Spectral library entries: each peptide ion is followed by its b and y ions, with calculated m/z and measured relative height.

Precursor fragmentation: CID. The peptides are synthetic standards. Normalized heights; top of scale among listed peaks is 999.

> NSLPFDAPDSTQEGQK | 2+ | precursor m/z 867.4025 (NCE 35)
315.166 107 b3
332.193 24 y3
461.235 24 y4
589.294 24 y5
674.314 59 b6
690.342 36 y6
710.323 999 y13++
745.352 131 b7
766.865 392 y14++
777.374 71 y7
810.381 24 y15++
892.401 24 y8
957.431 24 b9
989.453 773 y9
1044.463 12 b10
1060.491 297 y10
1175.517 143 y11
1273.570 24 b12
1322.586 36 y12
1402.612 36 b13
1419.639 583 y13
1587.692 24 b15

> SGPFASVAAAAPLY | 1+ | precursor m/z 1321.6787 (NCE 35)
460.219 20 b5
646.320 10 b7
676.366 20 y7
717.357 40 b8
788.394 80 b9
859.431 330 b10
930.468 999 b11
1027.521 70 b12
1140.605 290 b13

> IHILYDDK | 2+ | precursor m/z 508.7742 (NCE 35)
147.113 20 y1
251.150 480 b2
262.140 320 y2
364.234 250 b3
377.167 20 y3
452.232 450 y7++
477.318 60 b4
540.230 80 y4
640.382 40 b5
653.314 300 y5
755.409 450 b6
766.398 999 y6
870.436 60 b7
903.457 10 y7

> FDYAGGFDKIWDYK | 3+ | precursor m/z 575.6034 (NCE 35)
263.103 130 b2
310.176 240 y2
362.687 10 y5++
426.166 60 b3
497.203 40 b4
554.225 40 b5
557.764 50 b10++
586.293 10 y9++
611.246 40 b6
614.803 270 y10++
650.803 240 b11++
708.317 240 b12++
724.366 20 y5
731.854 999 y12++
789.849 200 b13++
1001.436 20 b9
1114.520 30 b10